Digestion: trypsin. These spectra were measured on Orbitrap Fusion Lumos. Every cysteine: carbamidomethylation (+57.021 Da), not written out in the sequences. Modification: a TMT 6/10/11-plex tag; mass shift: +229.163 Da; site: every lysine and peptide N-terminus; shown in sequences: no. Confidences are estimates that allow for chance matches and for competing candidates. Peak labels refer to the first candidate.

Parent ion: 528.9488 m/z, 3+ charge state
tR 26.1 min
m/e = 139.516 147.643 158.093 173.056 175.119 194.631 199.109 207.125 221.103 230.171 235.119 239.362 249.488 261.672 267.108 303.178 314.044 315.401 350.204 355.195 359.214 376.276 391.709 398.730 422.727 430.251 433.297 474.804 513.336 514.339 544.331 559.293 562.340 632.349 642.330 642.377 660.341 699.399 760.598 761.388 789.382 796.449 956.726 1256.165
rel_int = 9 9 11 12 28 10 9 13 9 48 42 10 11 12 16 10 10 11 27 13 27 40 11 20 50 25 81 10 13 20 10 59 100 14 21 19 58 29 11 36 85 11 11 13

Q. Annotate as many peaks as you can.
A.
- y1 +K, 376.276
- y2 +G, 433.297
- y3 +E, 562.340
- y4 +H, 699.399
- y4^2, 350.204
- y5 +P, 796.449
- y5^2, 398.730
- b1 +E, 359.214
- b2 +A, 430.251
- b3 +E, 559.293
- b4 +T, 660.341
- b5 +E, 789.382
- y3-H2O, 544.331
- b4-H2O, 642.330
- a4, 632.349
- a5, 761.388
- PH-CO internal, 207.125
- PH internal, 235.119
- HE internal, 267.108
- whole tag, 230.171

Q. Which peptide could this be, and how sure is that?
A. EAETEPHEGK
Probability correct: 99%

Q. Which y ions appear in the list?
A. y1, y2, y3, y4 and y5.

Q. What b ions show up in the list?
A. b1, b2, b3, b4 and b5.

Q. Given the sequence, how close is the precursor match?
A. Expected m/z 528.9472; deviation +3.1 ppm.